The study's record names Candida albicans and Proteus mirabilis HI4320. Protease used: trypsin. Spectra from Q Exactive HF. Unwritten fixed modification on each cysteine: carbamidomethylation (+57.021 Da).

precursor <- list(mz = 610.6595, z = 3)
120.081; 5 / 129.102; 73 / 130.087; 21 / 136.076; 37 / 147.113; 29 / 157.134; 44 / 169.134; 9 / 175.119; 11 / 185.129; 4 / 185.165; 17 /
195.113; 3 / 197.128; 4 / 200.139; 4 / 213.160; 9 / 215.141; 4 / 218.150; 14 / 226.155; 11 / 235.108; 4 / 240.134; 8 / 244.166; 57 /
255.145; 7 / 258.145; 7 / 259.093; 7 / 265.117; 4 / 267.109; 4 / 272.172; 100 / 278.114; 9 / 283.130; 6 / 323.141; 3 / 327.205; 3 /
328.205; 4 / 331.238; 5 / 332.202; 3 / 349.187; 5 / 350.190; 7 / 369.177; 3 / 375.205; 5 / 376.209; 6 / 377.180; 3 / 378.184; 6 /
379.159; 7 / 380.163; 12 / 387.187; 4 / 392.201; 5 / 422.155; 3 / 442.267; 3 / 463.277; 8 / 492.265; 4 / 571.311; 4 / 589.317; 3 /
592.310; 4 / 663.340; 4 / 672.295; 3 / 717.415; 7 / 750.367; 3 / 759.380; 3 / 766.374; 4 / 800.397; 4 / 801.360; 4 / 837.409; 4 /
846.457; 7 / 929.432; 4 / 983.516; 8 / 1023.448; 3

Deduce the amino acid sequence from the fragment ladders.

Since the precursor at m/z 610.6595 has charge 3+, its neutral mass is 1828.957 Da.

y ladder, starting at 19.018 for water plus a proton, read from the C-terminus:
y1 147.113: +128.095 = K
y2 218.150: +71.037 = A
y3 331.238: +113.088 = L/I
y5 589.317: +258.079 = a gap consistent with E + E
y6 717.415: +128.098 = K
y7 846.457: +129.042 = E
y8 983.516: +137.059 = H
Taking the last y ion from MH+ leaves 846.45 = an unresolved gap

For the b series, read from the N-terminus and start from a proton (1.007):
b2 185.129: +184.122 = a gap that could be A + L/I
b4 442.267: +257.138 = a gap that could be E + K, or R + T
b5 571.311: +129.044 = E

From b 571.311, y 983.516 and the neutral mass: 276.14 = a gap that could be L/I + Y

The steps fix {184.122}{257.138}E{276.14}HEK{258.079}LAK, where a mass stands for residues that they leave open. L is written for L/I.

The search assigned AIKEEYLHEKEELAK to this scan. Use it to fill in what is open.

AI weighs 184.121, for the gap of 184.122.
KE weighs 257.138, for the gap of 257.138.
YL weighs 276.147, for the gap of 276.14.
EE weighs 258.085, for the gap of 258.079.
Total: 1828.957 Da calculated, 1828.957 Da from the precursor.

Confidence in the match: 99%
Peak annotations: 129.102 -> y1-H2O+, 130.087 -> y1-NH3+, 136.076 -> imm Y, 147.113 -> y1+, 157.134 -> a2+, 185.129 -> b2+, 200.139 -> y2-H2O+, 218.150 -> y2+, 331.238 -> y3+, 369.177 -> internal KEE-H2O, 387.187 -> internal KEE, 422.155 -> internal EEY, 442.267 -> b4+, 492.265 -> y8++, 571.311 -> b5+, 589.317 -> y5+, 717.415 -> y6+, 750.367 -> b12++, 759.380 -> y12++, 846.457 -> y7+, 983.516 -> y8+